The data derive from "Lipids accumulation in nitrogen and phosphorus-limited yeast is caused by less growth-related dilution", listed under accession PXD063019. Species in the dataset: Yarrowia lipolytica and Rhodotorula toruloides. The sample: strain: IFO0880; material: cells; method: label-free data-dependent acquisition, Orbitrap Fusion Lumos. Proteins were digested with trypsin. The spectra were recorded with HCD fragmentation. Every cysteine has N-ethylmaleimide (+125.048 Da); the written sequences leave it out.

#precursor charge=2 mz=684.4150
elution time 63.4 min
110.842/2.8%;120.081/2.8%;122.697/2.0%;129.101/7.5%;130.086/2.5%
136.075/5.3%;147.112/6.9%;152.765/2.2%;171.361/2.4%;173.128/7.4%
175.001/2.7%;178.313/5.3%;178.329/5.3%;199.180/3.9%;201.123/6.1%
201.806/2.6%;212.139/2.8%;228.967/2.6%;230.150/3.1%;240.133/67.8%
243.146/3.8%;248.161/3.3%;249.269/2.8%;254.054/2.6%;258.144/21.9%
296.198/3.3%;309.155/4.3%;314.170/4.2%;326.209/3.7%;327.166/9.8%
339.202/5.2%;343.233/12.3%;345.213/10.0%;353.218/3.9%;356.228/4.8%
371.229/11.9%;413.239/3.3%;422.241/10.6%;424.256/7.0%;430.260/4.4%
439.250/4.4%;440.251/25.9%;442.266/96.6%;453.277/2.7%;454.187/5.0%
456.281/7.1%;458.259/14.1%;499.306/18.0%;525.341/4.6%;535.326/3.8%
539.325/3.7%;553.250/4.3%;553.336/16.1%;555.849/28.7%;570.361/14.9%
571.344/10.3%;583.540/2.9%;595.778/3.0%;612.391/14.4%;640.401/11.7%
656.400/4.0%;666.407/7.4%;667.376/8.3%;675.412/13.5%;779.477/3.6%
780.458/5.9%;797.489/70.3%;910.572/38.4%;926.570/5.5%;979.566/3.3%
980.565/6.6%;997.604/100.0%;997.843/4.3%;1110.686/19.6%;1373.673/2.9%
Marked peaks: 997.604 y9 | 442.266 y4 | 797.489 y7 | 240.133 b3-18 | 910.572 y8 | 555.849 y10^2 | 440.251 b5-18 | 258.144 b3 | 1110.686 y10 | 499.306 y9^2 | 553.336 b6-18 | 570.361 y5 | 612.391 y11^2 | 458.259 b5 | 675.412 p-18^2 | 343.233 a4 | 371.229 b4 | 571.344 b6 | 345.213 y3 | 667.376 y6-17 | 129.101 y1-18 | 173.128 SL-28 internal | 424.256 y4-18 | 147.112 y1 | 201.123 SL internal | 780.458 b8-18 | 926.570 b9 | 356.228 LNK internal | 353.218 b4-18 | 243.146 NK internal | 779.477 y7-18 | 248.161 y2 | 230.150 a3 | 130.086 y1-17
Best candidate: GSLLSILNKPPTK
Estimated probability: 99%
Elemental formula: C62H110N16O18
Theoretical neutral mass: 1366.8184 Da
Precursor mass error: -2.2 ppm
Bond coverage: 10 of 12
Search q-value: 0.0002
From protein: Dcp2, box A domain-domain containing protein (FGENESH: predicted gene_15.185, A0A0K3CPX9)
Protein positions: 683-695
Taxon: Rhodotorula toruloides
Order not shown by the fragments: G1-S2, L7-N8